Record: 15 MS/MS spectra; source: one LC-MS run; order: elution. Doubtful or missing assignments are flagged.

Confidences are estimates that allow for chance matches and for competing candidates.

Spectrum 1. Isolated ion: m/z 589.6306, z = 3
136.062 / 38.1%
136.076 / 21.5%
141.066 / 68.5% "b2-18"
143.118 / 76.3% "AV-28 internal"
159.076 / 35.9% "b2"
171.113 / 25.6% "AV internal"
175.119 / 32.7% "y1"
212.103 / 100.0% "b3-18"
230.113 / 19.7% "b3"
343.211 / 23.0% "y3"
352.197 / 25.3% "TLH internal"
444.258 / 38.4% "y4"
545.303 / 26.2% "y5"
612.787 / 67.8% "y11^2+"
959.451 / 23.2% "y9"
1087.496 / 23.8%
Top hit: GTAVTLHQN[Deamidated]GQNTTAPR (0.85); alternatively GTAVTLHQNGQN[Deamidated]TTAPR (0.10)
The peaks do not settle the modification site.

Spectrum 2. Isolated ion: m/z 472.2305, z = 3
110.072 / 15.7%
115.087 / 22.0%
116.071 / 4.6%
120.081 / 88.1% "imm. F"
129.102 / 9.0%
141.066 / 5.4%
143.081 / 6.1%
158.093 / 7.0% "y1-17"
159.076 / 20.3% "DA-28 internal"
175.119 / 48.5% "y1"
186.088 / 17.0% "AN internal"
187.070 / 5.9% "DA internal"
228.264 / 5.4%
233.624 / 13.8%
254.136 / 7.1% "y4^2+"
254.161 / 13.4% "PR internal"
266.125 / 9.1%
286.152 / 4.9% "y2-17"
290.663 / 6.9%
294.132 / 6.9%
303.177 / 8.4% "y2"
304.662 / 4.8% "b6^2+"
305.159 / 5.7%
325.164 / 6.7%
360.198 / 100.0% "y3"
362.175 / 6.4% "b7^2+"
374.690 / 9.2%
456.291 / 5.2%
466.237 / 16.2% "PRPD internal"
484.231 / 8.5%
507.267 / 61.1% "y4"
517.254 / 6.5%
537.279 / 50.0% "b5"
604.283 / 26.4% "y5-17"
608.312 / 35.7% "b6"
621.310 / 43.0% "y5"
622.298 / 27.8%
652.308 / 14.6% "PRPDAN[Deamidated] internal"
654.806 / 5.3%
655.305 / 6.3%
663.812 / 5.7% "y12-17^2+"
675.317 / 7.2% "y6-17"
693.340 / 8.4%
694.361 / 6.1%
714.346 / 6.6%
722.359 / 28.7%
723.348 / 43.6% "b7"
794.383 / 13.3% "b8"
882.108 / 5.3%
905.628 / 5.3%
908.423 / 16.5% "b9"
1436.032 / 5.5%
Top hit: APRPDAN[Deamidated]ANFGQR (0.95)

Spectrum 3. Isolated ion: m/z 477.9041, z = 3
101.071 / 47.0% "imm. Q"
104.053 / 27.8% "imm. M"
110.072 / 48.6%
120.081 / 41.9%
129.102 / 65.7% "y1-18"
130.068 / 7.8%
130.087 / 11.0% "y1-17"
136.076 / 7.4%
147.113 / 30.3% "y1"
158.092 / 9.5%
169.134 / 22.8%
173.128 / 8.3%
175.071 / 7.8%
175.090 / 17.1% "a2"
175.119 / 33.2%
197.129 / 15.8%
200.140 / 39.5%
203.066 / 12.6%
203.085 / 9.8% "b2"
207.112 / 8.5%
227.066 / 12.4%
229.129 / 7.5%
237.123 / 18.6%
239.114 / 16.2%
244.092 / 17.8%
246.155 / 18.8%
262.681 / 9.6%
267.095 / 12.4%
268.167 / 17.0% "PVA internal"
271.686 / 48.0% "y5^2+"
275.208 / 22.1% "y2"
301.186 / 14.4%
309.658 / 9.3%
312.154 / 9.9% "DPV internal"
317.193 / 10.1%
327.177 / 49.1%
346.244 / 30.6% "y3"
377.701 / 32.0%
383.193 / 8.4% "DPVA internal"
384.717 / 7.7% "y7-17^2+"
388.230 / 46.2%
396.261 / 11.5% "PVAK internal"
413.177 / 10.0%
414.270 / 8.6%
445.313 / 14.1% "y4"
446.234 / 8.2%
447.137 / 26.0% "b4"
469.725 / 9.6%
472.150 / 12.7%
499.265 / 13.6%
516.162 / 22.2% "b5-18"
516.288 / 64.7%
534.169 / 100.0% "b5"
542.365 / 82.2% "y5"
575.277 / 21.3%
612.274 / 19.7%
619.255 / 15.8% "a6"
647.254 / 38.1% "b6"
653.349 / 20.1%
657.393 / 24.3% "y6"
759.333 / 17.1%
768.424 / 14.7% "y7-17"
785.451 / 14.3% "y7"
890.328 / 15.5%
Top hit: MAM[Oxidation]D[Dehydrated]SLQDPVAKK (0.75); alternatively M[Oxidation]AMD[Dehydrated]SLQDPVAKK (0.10); alternatively MAM[Oxidation]DS[Dehydrated]LQDPVAKK (0.05)
The peaks do not settle the modification site.

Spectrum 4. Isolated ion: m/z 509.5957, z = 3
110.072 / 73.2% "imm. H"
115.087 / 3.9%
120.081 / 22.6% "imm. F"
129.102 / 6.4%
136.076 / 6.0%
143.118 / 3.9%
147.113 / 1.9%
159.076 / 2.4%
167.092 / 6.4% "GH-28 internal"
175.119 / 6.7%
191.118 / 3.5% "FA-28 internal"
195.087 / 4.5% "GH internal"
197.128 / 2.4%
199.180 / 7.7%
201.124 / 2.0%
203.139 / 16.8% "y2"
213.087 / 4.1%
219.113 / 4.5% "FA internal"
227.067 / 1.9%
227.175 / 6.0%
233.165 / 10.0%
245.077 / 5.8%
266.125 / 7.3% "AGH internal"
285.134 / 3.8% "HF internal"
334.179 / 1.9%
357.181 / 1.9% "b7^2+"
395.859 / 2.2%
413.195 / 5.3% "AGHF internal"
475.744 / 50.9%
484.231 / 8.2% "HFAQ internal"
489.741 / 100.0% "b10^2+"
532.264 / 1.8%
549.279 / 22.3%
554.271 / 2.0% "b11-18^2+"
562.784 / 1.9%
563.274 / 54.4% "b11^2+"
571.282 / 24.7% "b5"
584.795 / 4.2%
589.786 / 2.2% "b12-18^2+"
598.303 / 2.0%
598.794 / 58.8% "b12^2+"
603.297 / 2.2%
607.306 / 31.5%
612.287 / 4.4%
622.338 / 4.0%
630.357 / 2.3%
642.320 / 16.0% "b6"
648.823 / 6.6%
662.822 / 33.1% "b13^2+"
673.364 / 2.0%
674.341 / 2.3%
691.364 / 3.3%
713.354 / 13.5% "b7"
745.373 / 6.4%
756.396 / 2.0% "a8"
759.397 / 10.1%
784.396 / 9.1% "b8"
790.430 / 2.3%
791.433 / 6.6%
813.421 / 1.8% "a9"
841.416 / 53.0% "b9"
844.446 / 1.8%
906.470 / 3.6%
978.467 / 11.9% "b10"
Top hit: LRDADAAAGHFAQIA (0.99)

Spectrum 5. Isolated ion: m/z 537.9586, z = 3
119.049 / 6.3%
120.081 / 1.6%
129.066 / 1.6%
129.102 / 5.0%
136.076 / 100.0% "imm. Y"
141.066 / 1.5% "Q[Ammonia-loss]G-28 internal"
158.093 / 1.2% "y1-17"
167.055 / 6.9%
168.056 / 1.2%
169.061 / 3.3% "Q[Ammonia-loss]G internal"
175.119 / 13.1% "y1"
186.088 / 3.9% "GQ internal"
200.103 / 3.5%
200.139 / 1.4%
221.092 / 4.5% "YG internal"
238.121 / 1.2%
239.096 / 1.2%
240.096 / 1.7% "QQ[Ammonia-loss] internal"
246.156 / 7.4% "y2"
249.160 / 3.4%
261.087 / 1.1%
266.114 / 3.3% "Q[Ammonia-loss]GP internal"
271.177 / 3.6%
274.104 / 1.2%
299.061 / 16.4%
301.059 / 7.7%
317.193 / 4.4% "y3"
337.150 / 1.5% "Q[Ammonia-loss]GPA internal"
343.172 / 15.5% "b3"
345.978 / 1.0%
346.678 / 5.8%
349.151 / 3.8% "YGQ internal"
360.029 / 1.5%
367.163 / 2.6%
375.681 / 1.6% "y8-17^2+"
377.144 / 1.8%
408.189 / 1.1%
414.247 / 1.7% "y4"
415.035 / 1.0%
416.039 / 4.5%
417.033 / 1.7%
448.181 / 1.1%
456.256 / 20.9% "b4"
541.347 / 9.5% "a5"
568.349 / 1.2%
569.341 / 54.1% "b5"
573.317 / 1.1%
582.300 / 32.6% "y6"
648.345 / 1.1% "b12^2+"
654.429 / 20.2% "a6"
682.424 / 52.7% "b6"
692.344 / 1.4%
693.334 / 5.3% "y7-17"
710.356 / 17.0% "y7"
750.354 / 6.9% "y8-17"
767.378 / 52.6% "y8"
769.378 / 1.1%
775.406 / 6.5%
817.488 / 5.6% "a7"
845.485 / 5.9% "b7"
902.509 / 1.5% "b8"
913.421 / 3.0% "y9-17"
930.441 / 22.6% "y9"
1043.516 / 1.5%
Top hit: RADILLYGQQ[Ammonia-loss]GPAAR (0.55); alternatively RADILLYGQ[Ammonia-loss]QGPAAR (0.20); alternatively something unlisted (0.25)
The peaks do not settle the modification site.

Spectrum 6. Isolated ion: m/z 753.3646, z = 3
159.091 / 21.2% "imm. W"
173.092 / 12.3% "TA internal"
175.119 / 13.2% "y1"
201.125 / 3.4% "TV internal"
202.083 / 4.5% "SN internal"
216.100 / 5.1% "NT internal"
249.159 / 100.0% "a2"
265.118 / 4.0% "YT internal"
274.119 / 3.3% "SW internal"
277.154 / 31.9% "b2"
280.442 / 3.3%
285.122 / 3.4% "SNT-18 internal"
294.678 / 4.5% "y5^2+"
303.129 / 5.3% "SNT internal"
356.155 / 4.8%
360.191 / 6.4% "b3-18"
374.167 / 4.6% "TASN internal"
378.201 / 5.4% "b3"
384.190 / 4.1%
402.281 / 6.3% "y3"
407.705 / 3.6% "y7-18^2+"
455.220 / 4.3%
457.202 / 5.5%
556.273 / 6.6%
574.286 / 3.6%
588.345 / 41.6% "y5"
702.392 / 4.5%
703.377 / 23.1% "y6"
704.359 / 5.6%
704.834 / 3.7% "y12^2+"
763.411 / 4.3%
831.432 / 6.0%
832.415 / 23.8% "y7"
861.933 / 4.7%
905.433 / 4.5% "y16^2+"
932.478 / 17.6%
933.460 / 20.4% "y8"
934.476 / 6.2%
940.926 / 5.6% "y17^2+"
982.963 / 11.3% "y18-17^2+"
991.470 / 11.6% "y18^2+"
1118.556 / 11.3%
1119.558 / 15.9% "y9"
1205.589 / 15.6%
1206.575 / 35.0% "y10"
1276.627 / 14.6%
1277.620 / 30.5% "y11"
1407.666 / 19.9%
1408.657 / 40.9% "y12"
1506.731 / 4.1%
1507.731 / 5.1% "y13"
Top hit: IYTASNTVMASWTEN[Deamidated]GEVKR (0.95)

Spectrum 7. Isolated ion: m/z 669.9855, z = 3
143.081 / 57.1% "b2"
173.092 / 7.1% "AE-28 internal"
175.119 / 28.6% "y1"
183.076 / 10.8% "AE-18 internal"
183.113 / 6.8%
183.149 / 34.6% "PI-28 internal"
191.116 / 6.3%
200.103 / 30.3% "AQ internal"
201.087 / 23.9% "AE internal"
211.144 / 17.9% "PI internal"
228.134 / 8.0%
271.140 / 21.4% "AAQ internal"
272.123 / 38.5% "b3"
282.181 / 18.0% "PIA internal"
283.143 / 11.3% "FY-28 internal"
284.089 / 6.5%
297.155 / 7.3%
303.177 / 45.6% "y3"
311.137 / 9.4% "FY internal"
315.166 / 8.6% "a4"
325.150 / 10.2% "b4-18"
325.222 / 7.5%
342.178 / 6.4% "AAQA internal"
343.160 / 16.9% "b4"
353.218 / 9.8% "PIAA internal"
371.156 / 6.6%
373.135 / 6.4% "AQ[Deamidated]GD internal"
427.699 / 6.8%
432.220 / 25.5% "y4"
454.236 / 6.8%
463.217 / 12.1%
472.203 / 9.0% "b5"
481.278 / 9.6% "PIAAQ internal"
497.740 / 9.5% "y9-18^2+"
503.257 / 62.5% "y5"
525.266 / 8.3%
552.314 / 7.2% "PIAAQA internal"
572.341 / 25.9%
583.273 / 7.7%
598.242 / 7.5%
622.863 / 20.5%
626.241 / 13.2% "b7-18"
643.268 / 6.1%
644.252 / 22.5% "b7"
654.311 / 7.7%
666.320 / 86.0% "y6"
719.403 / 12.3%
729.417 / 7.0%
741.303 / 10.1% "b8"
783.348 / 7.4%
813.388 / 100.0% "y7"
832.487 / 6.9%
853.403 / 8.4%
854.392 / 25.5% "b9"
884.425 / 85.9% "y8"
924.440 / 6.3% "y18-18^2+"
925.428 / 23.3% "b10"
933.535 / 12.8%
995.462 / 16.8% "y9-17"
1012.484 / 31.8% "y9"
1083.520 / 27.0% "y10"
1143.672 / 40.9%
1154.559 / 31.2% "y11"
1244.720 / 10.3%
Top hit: AAEAQ[Deamidated]GDPIAAQAFYAEGAR (0.98)

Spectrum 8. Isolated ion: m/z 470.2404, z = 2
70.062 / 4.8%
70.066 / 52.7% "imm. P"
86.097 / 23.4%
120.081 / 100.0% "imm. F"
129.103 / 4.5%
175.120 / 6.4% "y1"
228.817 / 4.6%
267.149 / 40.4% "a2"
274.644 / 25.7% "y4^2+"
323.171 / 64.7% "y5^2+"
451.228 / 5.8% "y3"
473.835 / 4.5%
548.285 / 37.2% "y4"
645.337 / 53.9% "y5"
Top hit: FFPPFER (0.98)

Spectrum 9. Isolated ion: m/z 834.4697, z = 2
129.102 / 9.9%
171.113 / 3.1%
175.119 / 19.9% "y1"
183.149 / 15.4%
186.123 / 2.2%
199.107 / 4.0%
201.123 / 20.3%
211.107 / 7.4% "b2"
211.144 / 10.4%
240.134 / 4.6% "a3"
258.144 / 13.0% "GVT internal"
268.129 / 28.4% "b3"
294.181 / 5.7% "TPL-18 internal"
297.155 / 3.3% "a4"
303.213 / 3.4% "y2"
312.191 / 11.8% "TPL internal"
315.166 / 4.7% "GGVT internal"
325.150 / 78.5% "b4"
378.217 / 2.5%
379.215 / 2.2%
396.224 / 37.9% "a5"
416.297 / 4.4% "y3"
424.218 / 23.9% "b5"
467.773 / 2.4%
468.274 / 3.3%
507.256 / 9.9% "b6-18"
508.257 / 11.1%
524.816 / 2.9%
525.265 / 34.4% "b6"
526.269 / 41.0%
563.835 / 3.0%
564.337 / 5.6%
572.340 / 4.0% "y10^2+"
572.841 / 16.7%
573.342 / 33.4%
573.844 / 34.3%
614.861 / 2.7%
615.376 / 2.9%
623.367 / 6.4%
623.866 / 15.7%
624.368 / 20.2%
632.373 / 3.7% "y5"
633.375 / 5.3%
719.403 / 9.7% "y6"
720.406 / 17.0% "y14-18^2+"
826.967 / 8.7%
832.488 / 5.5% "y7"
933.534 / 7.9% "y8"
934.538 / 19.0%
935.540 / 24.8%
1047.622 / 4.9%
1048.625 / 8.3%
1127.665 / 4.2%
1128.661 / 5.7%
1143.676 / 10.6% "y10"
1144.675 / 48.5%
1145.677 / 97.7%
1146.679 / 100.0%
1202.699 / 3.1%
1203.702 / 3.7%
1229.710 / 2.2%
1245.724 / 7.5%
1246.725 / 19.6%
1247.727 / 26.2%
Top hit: LN[Ammonia-loss]GGVTPLTLSSELKR (0.75); alternatively something unlisted (0.25)

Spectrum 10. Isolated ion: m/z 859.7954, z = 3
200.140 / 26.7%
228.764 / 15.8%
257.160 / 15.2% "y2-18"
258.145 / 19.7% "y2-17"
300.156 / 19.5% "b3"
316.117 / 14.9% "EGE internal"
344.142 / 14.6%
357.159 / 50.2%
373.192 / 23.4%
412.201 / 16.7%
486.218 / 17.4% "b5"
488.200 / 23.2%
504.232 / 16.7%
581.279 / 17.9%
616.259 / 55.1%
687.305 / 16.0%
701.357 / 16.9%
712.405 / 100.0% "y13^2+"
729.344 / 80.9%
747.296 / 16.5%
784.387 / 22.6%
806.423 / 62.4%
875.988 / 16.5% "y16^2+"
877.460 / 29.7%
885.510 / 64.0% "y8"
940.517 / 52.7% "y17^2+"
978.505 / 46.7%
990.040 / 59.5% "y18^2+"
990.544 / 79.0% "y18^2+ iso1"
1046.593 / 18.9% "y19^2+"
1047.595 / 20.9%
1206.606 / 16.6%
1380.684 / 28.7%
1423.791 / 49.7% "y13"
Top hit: VAEGEIVEDLVPGRIN[Deamidated]GEPTLLQK (0.85); alternatively something unlisted (0.15)

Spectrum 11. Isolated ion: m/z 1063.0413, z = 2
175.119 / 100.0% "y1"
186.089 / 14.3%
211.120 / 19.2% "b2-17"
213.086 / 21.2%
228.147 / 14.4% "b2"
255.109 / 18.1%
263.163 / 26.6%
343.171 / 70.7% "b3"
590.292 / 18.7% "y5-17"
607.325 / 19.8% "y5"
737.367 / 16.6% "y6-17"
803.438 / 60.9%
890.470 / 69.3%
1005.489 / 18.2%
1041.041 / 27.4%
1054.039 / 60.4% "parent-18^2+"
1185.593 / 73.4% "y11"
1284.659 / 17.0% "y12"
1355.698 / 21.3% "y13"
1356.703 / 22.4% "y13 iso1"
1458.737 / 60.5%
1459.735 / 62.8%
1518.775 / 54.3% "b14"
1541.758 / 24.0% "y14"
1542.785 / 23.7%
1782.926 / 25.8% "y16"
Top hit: ARDQIWAVGSSTVFPFSTR (0.90)

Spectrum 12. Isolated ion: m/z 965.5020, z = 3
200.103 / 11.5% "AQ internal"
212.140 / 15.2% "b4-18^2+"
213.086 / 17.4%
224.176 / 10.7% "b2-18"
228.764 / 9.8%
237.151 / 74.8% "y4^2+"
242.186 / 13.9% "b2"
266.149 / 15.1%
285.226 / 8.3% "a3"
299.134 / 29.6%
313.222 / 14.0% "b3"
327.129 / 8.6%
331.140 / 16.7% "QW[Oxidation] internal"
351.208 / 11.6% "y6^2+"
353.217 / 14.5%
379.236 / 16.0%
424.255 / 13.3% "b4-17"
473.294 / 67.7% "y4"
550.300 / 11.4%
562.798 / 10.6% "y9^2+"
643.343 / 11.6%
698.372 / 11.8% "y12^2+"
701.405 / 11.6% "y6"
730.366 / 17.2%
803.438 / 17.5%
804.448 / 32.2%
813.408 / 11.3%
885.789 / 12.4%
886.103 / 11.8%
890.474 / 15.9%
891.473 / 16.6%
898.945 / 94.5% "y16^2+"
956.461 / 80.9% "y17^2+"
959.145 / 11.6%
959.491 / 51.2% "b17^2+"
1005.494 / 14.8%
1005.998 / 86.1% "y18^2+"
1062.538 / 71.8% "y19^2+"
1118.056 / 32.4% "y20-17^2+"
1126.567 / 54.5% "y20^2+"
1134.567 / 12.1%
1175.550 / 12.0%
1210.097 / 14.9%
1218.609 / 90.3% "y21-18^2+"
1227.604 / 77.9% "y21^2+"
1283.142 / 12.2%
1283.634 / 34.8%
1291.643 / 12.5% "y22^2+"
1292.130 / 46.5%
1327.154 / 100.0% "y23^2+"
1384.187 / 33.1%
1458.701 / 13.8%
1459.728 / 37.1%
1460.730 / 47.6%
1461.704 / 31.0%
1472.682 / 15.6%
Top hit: KIAQW[Oxidation]QLVDSNAEALSFFELDAARR (0.75); alternatively something unlisted (0.25)

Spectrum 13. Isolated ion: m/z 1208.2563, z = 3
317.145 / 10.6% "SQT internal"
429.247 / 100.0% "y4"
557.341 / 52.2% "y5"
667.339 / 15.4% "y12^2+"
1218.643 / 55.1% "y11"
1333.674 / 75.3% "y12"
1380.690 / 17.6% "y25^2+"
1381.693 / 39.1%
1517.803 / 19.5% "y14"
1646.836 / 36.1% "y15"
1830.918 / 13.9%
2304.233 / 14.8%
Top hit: MISQTTSNPC[Carbamidomethyl]SISQWAALEALN[Deamidated]GTQDFIKPNAK (0.60); alternatively something unlisted (0.40)

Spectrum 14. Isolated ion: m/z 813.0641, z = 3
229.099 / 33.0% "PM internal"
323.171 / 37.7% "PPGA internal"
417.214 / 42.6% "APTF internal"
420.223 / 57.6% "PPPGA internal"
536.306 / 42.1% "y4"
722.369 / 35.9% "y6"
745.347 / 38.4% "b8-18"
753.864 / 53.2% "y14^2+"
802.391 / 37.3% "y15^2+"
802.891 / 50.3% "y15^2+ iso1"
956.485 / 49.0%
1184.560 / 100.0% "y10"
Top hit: STASAPTFAPPPGAPMSFADIFEK (0.90)

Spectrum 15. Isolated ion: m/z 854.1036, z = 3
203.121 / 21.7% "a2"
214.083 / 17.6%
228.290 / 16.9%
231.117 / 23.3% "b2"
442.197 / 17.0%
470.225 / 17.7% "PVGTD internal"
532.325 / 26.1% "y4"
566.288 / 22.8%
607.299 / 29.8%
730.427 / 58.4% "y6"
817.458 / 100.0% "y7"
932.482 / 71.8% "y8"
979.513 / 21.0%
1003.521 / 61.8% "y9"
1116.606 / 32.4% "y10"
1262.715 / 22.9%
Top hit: MVPVGTDPNTFVNALADSPTPIFR via the M+1 peak (0.90)

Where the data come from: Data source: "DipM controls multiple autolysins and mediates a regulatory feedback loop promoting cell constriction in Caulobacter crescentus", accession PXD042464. Sample origin: Caulobacter vibrioides. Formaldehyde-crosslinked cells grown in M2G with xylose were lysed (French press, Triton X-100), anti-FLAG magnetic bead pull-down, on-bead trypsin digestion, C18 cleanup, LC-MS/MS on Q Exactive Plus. Experimental condition: strain: NA1000 derivative; material: cells; extract: anti-FLAG co-immunoprecipitation after formaldehyde crosslinking. The protein sample was treated with trypsin for digestion. Data were collected with HCD fragmentation on Q Exactive Plus.